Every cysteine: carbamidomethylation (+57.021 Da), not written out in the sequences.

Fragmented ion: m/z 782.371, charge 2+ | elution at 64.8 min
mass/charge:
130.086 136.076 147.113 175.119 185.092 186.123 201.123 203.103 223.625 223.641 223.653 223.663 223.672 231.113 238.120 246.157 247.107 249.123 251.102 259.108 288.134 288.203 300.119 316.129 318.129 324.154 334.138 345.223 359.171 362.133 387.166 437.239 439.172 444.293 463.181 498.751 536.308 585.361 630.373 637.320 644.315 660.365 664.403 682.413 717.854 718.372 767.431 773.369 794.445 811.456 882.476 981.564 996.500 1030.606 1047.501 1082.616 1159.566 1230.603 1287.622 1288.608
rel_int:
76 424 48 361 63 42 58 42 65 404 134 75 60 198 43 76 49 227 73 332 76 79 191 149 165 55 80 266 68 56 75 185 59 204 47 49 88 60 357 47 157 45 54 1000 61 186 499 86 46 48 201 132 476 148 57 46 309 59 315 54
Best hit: EFGAYNDHWVVAR, very high, 99%
Modified residues: none | Calculated monoisotopic mass: 1562.7266 Da | Explained intensity: 50% | Cleavages seen: 11 of 12 | Neutral mass: 1562.727 Da | Order not fixed by the main ion series: N6-D7
Ion assignments: 136.076 immonium Y, 175.119 y1+, 246.157 y2+, 249.123 a2+, 259.108 b2-H2O+, 316.129 b3-H2O+, 334.138 b3+, 345.223 y3+, 387.166 b4-H2O+, 439.172 int DHW, 444.293 y4+, 498.751 y8++, 630.373 y5+, 644.315 y11++, 717.854 y12++, 767.431 y6+, 773.369 prec-H2O++, 996.500 y8+, 1159.566 y9+, 1230.603 y10+, 1287.622 y11+

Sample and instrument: The specimen is from Cajanus cajan. Recorded for this sample: material: leaf. The digesting enzyme was trypsin. Acquired on Q Exactive HF.